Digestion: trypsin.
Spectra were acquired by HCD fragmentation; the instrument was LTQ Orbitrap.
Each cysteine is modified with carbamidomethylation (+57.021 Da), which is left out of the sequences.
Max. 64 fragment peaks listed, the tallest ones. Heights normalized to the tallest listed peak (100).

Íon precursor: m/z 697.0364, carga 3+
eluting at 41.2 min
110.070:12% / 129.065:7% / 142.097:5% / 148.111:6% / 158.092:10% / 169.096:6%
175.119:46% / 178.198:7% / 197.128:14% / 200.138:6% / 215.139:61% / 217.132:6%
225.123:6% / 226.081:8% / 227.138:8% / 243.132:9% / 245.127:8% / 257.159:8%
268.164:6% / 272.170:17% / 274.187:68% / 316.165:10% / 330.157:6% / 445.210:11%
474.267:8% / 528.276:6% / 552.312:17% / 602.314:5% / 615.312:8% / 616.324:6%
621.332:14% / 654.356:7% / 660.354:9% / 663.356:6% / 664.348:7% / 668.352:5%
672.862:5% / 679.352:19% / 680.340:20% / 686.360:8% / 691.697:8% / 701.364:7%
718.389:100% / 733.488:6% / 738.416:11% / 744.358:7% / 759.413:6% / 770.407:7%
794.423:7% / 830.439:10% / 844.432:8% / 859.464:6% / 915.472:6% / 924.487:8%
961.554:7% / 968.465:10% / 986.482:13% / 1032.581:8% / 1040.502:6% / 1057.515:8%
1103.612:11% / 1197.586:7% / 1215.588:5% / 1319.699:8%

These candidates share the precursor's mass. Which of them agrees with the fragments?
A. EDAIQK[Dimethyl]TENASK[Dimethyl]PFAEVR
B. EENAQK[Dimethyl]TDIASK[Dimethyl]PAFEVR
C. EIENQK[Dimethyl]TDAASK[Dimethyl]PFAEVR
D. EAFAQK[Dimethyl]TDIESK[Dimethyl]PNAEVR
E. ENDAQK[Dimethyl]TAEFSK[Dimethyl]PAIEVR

C, which is EIENQK[Dimethyl]TDAASK[Dimethyl]PFAEVR. The counts of b and y ions that match are 10 for A, 10 for B, 19 for C, 3 for D and 2 for E.

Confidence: high, 90%
Peak assignments: y1-NH3 158.092; y1 175.119; a2 215.139; int. PF-CO 217.132; b2-H2O 225.123; b2 243.132; int. PF 245.127; y2-NH3 257.159; y2 274.187; int. PFA 316.165; int. PFAE 445.210; y4 474.267; int. ENQK[Dimethyl] 528.276; y10 2+ 552.312; y16 3+ 616.324; y5 621.332; y12 2+ 660.354; b12 2+ 686.360; y6-NH3 701.364; y6 718.389; y13 2+ 738.416; b6 770.407; y15 2+ 859.464; y16-NH3 2+ 915.472; y8 961.554; b8-H2O 968.465; b8 986.482; y9 1032.581; b9-NH3 1040.502; b9 1057.515; y10 1103.612; b11-H2O 1197.586; b11 1215.588; y12 1319.699